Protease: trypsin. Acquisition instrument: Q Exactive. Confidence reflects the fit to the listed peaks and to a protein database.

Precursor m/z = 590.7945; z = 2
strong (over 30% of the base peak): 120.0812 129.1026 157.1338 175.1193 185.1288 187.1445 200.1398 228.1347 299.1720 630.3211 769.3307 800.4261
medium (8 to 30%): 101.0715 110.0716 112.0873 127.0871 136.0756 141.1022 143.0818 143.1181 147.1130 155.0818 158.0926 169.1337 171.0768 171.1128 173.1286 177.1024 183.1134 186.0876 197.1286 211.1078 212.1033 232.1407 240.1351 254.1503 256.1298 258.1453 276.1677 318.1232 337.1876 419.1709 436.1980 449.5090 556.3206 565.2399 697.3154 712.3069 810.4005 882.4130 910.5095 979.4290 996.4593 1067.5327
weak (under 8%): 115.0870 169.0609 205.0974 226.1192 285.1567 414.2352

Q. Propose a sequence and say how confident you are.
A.
* ALNIGFETC(cam)R, probability 99%

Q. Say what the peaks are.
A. 112.09 imm R-17; 120.08 imm F; 143.12 IG-28 internal; 157.13 a2; 158.09 y1-17; 171.11 IG internal; 175.12 y1; 177.10 GF-28 internal; 185.13 b2; 200.14 LN-28 internal; 205.10 GF internal; 228.13 LN internal; 285.16 NIG internal; 299.17 b3; 318.12 y2-17; 419.17 y3-17; 436.20 y3; 565.24 y4; 712.31 y5; 769.33 y6; 882.41 y7; 979.43 y8-17; 996.46 y8

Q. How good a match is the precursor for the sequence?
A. Taking 590.7926 as the calculated m/z, the error equals +3.2 ppm.